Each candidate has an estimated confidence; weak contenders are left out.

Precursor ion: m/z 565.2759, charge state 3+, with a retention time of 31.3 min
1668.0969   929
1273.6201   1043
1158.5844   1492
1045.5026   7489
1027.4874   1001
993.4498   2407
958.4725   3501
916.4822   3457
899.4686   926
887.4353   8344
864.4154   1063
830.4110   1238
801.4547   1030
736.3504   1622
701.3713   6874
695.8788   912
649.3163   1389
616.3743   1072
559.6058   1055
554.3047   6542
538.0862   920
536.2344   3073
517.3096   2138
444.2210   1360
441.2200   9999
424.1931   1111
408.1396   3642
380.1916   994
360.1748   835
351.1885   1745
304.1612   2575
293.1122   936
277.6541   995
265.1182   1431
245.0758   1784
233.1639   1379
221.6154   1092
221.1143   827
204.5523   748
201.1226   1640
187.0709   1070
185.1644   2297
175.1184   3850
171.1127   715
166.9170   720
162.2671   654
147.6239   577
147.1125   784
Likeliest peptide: KYEDISAGEFLHER, very strong, 99%
Formula: C75H112N20O25
Monoisotopic mass: 1692.8107 Da
Error: -2.9 ppm
Intensity explained: 79%
Cleavages seen: 11 of 13
Protein's organism: Flavobacterium johnsoniae
Peak annotations: 175.1184 is y1, 187.0709 is int(GE), 201.1226 is int(IS), 221.1143 is y3²⁺, 245.0758 is int(ED), 265.1182 is int(YE-CO), 277.6541 is y4²⁺, 293.1122 is int(YE), 304.1612 is y2, 351.1885 is y5²⁺, 380.1916 is int(LHE), 408.1396 is int(YED), 424.1931 is y3-NH3, 441.2200 is y3, 444.2210 is y7²⁺, 536.2344 is b4, 554.3047 is y4, 559.6058 is parent-NH3³⁺, 649.3163 is b5, 701.3713 is y5, 736.3504 is b6, 830.4110 is y6, 864.4154 is b8, 887.4353 is y7, 958.4725 is y8, 993.4498 is b9, 1027.4874 is y9-H2O, 1045.5026 is y9, 1158.5844 is y10, 1273.6201 is y11

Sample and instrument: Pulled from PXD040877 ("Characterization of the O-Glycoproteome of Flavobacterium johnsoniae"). The sample was prepared from Flavobacterium johnsoniae UW101. Recorded for this sample: strain: UW101; extract: SDS-PAGE gel bands, trypsin digest. Proteolysis was carried out with trypsin. The data come from Orbitrap Fusion Lumos.